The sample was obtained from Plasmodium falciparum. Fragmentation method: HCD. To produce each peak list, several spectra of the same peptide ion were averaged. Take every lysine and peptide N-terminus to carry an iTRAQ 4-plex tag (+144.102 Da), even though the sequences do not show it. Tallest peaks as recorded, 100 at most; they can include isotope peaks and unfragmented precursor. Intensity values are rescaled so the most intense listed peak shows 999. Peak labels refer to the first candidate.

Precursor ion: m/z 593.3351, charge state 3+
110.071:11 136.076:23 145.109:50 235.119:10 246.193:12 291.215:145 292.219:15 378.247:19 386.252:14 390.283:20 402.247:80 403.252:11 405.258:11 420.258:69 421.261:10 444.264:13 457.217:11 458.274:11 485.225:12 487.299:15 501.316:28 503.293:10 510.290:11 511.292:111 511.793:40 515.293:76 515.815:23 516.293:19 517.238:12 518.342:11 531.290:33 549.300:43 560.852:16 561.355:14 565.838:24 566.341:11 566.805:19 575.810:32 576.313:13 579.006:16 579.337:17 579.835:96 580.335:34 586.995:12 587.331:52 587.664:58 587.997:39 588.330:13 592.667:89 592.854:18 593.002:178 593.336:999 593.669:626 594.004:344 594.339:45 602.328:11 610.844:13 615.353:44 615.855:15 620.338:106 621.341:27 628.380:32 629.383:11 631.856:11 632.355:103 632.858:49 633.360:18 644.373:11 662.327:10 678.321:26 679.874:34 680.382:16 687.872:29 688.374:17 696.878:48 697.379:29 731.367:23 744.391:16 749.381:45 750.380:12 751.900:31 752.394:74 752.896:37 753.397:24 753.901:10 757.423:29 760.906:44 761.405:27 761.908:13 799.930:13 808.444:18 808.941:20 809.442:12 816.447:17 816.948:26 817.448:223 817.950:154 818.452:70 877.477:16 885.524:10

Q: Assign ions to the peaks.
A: {"291.215": "y1", "420.258": "y2", "549.300": "y3", "620.338": "y4", "749.381": "y5", "511.292": "y6 2+", "575.810": "y7 2+", "632.355": "y8 2+", "696.878": "y9 2+", "760.906": "y10 2+", "386.252": "b2", "515.293": "b3", "628.380": "b4", "757.423": "b5", "579.835": "b7 2+", "615.353": "b8 2+", "679.874": "b9 2+", "744.391": "b10 2+", "402.247": "y2-H2O", "531.290": "y3-H2O", "602.328": "y4-H2O", "731.367": "y5-H2O", "566.805": "y7-H2O 2+", "687.872": "y9-H2O 2+", "751.900": "y10-H2O 2+", "752.394": "y10-NH3 2+", "487.299": "a3", "587.331": "precursor-H2O 3+", "593.336": "precursor 3+", "644.373": "internal-ELEK", "145.109": "cleaved tag", "292.219": "y1 M+1", "403.252": "y2-H2O M+1", "421.261": "y2 M+1", "511.793": "y6 2+ M+1", "516.293": "b3 M+1", "576.313": "y7 2+ M+1", "580.335": "b7 2+ M+1", "587.664": "precursor-H2O 3+ M+1", "587.997": "precursor-H2O 3+ M+2", "588.330": "precursor-H2O 3+ M+3", "593.669": "precursor 3+ M+1", "594.004": "precursor 3+ M+2", "594.339": "precursor 3+ M+3", "615.855": "b8 2+ M+1", "621.341": "y4 M+1", "629.383": "b4 M+1", "632.858": "y8 2+ M+1", "633.360": "y8 2+ M+2", "680.382": "b9 2+ M+1", "688.374": "y9-H2O 2+ M+1", "697.379": "y9 2+ M+1", "750.380": "y5 M+1", "752.896": "y10-NH3 2+ M+1", "753.397": "y10-NH3 2+ M+2", "753.901": "y10-NH3 2+ M+3", "761.405": "y10 2+ M+1", "761.908": "y10 2+ M+2"}

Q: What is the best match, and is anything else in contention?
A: LQELEKEAEEK
P(correct): 0.99

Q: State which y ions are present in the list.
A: y1, y2, y3, y4, y5, y6, y7, y8, y9 and y10.